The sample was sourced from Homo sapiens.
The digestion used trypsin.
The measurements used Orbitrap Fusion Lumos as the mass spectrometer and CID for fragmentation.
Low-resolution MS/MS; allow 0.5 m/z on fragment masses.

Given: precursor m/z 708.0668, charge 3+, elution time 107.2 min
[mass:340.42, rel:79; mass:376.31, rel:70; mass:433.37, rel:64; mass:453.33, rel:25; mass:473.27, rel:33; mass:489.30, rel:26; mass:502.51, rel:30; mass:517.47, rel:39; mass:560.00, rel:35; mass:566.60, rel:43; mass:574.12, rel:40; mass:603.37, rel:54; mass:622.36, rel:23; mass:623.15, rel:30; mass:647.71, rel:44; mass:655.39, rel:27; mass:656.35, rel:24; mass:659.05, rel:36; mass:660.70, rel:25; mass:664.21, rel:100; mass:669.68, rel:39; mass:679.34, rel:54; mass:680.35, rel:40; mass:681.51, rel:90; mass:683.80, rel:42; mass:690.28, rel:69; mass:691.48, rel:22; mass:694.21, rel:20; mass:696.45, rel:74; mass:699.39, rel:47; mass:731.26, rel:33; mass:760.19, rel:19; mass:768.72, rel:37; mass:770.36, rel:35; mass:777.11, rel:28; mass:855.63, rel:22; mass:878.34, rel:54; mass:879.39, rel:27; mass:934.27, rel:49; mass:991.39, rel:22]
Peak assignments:
  340.42 b4-H3PO4 2+
  376.31 y1
  453.33 b6-H3PO4 2+
  489.30 y2
  502.51 b6 2+
  517.47 b7-H3PO4 2+
  566.60 b7 2+
  603.37 y3
  623.15 b8 2+
  679.34 b4-H3PO4
  696.45 b9 2+
  731.26 y4
  760.19 b10 2+ or b4-NH3
  777.11 b4
  878.34 y5
  879.39 y5 isotope
  991.39 y6
Plausible peptides:
  (+229.16)-RLPT(+79.97)PEQIFQNIK(+229.16) (99%)
Mass error: +1.5 ppm; Matched intensity: 42%; Cleavages seen: 8 of 12; Protein's organism: Homo sapiens; Observed mass: 2121.179 Da